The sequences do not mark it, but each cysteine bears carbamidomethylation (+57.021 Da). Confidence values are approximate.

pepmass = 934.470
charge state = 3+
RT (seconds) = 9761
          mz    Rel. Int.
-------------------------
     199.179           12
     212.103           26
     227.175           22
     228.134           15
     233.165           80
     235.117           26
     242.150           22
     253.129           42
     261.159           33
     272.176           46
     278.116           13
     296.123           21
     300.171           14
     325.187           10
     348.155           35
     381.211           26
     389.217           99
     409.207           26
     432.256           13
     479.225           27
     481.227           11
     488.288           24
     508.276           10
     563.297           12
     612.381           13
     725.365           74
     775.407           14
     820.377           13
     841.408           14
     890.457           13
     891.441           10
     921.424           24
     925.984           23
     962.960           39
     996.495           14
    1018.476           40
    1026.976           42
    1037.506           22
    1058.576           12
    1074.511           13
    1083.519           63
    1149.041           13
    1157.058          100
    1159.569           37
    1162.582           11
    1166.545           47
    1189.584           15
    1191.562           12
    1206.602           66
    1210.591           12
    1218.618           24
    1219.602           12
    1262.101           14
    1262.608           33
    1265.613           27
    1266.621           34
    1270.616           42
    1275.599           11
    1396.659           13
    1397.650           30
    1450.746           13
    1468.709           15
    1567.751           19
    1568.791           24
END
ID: FIQVFLQSICDGERDENHPNLIR with an M+1 precursor, probability 90%
Mods: only the fixed ones
Molecular formula: C122H190N36O38S
From protein: Glycolipid transfer protein (GLTP, Q9NZD2)
Position in protein: 103-125
Neutral mass: 2800.388 Da (M+1 peak)
Matched peaks:
- 612.38: y5
- 725.37: y12++
- 1026.98: y17++
- 1083.52: y18++
- 1157.06: y19++
- 1270.62: y21++
- 261.16: b2
- 389.22: b3
- 488.29: b4
- 1074.51: y18-H2O++
- 1262.10: y21-NH3++
- 233.17: a2
- 199.18: LI-CO internal
- 212.10: PN internal
- 227.18: LI internal
- 228.13: QV internal
- 235.12: HP internal
- 242.15: IQ internal
- 325.19: PNL internal
- 1262.61: y21-NH3++ isotope

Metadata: The sample was sourced from Homo sapiens. Sample details: material: colon mucosa biopsy (sigmoid); clinical group: healthy control; method: nanoLC C18, Q Exactive Plus, positive DDA, label-free. Digestion enzyme: trypsin. Fragmented using HCD.